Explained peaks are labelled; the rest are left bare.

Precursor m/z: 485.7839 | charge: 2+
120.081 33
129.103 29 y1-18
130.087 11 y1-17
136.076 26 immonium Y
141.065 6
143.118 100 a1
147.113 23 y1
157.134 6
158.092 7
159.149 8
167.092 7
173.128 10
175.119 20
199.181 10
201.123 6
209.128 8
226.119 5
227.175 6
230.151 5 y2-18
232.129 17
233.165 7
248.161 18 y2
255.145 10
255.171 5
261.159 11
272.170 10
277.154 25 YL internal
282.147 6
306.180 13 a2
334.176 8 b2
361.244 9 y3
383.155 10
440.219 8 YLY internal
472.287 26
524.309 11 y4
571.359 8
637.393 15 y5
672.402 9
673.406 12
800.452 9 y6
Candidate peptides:
#1 [Carbamidomethyl]-IYLYLTK (0.85)
Theoretical neutral mass: 969.5535 Da; Explained intensity: 54%; Bond coverage: 6 of 6; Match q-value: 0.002

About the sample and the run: Digested with trypsin. Mass spectrometer: Q Exactive HF. Fragmentation method: HCD.